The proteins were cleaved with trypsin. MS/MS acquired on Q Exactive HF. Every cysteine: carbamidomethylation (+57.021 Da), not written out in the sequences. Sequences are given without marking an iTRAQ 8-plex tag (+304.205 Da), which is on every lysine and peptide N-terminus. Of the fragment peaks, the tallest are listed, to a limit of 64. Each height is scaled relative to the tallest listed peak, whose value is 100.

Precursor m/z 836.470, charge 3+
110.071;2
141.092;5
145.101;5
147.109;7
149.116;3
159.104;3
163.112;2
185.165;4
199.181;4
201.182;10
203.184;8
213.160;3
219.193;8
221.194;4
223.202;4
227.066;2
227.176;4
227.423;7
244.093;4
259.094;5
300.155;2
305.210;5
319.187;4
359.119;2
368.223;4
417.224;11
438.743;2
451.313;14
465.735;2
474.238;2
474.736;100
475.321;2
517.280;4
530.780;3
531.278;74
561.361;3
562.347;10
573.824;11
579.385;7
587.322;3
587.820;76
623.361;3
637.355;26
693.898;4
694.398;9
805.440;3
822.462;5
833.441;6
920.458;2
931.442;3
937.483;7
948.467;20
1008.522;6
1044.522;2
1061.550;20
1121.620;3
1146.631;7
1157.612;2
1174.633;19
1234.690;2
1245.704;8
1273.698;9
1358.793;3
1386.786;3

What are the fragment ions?
451.31,y(1)
694.40,y(3)
822.46,y(4)
937.48,y(5)
1008.52,y(6)
1234.69,y(8)
833.44,b(4)
417.22,b(4)++
948.47,b(5)
474.74,b(5)++
1061.55,b(6)
531.28,b(6)++
1174.63,b(7)
587.82,b(7)++
1273.70,b(8)
637.36,b(8)++
1386.79,b(9)
693.90,b(9)++
561.36,y(2)-H2O
562.35,y(2)-NH3
805.44,y(4)-NH3
920.46,y(5)-NH3
931.44,b(5)-NH3
465.74,b(5)-H2O++
1044.52,b(6)-NH3
1157.61,b(7)-NH3
1146.63,a(7)
1245.70,a(8)
1358.79,a(9)
185.17,internal-LV-CO
199.18,internal-LL-CO
213.16,internal-LV
227.18,internal-LL
244.09,internal-QD
300.16,internal-LAD
359.12,internal-QDD
305.21,cleaved tag

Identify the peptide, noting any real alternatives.
REQDDLLVLLADQDQK
Assignment confidence: near certain, 99%

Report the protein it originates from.
General vesicular transport factor p115 (USO1, A0A452EJA3), residues 914 to 929; the same sequence is also encoded elsewhere (other genes: 2).

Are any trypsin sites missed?
No cut occurred after R1, so the count is 1.

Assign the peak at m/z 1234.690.
The ion at m/z 1234.690 is y(8), corresponding to the last 8 residues (LLADQDQK), charge 1+.

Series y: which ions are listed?
y1, y3, y4, y5, y6 and y8.